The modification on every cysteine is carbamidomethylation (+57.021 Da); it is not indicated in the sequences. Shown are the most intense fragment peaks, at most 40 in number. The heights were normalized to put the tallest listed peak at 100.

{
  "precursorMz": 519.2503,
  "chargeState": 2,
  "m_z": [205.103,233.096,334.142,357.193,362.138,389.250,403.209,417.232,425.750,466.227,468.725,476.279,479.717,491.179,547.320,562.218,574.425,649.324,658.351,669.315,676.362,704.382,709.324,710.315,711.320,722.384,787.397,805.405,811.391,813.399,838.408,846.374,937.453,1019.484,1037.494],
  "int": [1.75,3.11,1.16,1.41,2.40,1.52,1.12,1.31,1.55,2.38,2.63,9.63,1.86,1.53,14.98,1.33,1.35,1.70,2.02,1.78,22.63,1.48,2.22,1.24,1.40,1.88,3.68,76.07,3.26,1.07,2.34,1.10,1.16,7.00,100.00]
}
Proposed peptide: TMEEASK[+86.0368]R [probable, 85%]
Modifications: hydroxyisobutyrylation on K7
Theoretical neutral mass: 1036.4859 Da
Mass error: +0.1 ppm
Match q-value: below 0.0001
Source protein: Glycylpeptide N-tetradecanoyltransferase 1 (Nmt1, O70310)
Precursor neutral mass: 1036.486 Da
Order not shown by the fragments: K7-R8
Explained peaks:
389.250: y2
476.279: y3
547.320: y4
676.362: y5
805.405: y6
403.209: y6^2
468.725: y7^2
233.096: b2
362.138: b3
491.179: b4
562.218: b5
658.351: y5-H2O
787.397: y6-H2O
205.103: a2
334.142: a3
1037.494: prec

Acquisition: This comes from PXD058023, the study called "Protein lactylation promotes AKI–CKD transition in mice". The sample under study is from Mus musculus. Recorded for this sample: material: kidney. Protease: trypsin. Instrument for these spectra: timsTOF Pro. Multiply charged fragments may be listed at their singly charged m/z, since the data were charge-deconvoluted.